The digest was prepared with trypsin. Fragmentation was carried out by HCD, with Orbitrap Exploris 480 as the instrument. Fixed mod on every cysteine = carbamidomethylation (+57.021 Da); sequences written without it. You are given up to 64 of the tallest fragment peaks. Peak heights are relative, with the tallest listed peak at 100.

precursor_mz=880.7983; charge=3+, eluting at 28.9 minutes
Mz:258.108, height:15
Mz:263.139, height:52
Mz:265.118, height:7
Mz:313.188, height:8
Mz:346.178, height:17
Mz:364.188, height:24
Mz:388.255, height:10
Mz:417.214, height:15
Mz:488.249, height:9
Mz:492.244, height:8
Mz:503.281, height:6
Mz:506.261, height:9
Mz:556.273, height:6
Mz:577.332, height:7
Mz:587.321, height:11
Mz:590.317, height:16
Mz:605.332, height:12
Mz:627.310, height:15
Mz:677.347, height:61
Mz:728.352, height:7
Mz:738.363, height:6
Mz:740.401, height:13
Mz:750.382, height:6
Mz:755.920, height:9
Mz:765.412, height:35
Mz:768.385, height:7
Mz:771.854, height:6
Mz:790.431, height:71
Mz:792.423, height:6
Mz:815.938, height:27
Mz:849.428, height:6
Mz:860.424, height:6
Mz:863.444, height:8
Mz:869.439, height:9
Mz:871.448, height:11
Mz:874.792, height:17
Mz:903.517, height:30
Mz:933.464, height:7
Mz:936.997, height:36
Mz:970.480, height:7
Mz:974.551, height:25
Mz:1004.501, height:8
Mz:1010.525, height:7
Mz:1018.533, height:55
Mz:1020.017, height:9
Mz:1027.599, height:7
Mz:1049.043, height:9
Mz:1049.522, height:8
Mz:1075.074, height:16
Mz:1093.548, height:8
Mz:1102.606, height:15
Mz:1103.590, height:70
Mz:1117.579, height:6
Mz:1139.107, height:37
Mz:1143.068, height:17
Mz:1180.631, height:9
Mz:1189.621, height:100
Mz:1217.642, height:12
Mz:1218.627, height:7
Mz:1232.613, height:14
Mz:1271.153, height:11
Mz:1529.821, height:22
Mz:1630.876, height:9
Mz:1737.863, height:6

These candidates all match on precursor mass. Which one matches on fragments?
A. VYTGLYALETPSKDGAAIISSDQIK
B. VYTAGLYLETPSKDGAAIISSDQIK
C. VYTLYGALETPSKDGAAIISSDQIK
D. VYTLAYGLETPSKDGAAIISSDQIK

Option: B; peptide: VYTAGLYLETPSKDGAAIISSDQIK. Matches among the b and y ions: 23 for A, 28 for B, 23 for C and 23 for D.

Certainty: 0.99
Assigned peaks:
ion	m/z
b2	263.139
internal YT	265.118
internal PSK	313.188
b3-H2O	346.178
b3	364.188
y3	388.255
b4-H2O	417.214
b5	492.244
y4	503.281
internal PSKDGA	556.273
a6	577.332
b6-H2O	587.321
y5	590.317
b6	605.332
y6	677.347
a7	740.401
b7-H2O	750.382
y15(2+)	765.412
b7	768.385
y7	790.431
y16(2+)	815.938
b17-H2O(2+)	860.424
b17(2+)	869.439
y17-H2O(2+)	871.448
parent-H2O(3+)	874.792
y8	903.517
y18(2+)	936.997
y9	974.551
b9	1010.525
y19(2+)	1018.533
y10-H2O	1027.599
y20(2+)	1075.074
b10-H2O	1093.548
y11	1102.606
y21(2+)	1103.590
y22(2+)	1139.107
y23-H2O(2+)	1180.631
y23(2+)	1189.621
y12	1217.642
y24(2+)	1271.153
y15	1529.821
y16	1630.876
b17	1737.863